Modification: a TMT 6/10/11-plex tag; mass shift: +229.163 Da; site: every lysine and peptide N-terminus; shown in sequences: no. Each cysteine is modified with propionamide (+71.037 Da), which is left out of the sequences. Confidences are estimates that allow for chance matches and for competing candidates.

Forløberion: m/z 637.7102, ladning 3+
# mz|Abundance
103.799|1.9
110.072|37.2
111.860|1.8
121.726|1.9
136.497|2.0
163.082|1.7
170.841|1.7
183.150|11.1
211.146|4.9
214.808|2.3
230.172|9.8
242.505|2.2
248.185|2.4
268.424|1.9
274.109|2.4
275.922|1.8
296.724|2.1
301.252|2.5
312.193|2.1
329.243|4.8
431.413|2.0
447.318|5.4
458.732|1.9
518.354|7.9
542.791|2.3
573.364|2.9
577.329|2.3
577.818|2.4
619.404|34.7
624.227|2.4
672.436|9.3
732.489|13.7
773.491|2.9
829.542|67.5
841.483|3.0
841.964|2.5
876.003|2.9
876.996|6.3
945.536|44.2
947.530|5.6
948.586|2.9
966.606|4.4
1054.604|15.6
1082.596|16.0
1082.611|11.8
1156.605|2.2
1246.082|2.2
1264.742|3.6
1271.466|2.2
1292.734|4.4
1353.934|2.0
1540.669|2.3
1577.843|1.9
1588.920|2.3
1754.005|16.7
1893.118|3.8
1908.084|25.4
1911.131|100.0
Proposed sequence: VIMVTGDHPITAKA (confidence 99%)
Calculated monoisotopic mass: 1910.1065 Da | Bonds covered: 10 of 13 | Precursor neutral mass: 1910.109 Da | Specificity: one end was not made by the enzyme
Labelled peaks:
m/z 110.072: Imm-H
m/z 183.150: internal-PI-CO
m/z 211.146: internal-PI
m/z 230.172: cleaved tag
m/z 274.109: internal-TGD
m/z 312.193: internal-PIT
m/z 329.243: b1
m/z 447.318: y2
m/z 518.354: y3
m/z 573.364: b3
m/z 619.404: y4
m/z 672.436: b4
m/z 732.489: y5
m/z 773.491: b5
m/z 829.542: y6
m/z 945.536: b7
m/z 948.586: y7-H2O
m/z 966.606: y7
m/z 1054.604: a8
m/z 1082.596: b8
m/z 1264.742: a10
m/z 1292.734: b10
m/z 1911.131: precursor

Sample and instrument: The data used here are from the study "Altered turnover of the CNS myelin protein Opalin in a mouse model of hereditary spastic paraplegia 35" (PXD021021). The biological material was derived from Mus musculus. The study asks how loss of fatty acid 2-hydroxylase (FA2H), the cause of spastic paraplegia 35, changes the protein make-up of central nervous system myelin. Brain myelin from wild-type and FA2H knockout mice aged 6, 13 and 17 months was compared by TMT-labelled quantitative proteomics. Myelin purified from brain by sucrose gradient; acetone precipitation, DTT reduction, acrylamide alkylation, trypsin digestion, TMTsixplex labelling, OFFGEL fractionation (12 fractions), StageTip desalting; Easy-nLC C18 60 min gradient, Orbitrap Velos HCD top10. Conditions of this sample: material: brain myelin; mixed conditions: wild type and FA2H knockout at 6, 13 and 17 months. Proteins were digested with trypsin. The mass spectrometer was LTQ Orbitrap Velos. Processing: isotope clusters collapsed and converted to charge 1; other peaks left as measured.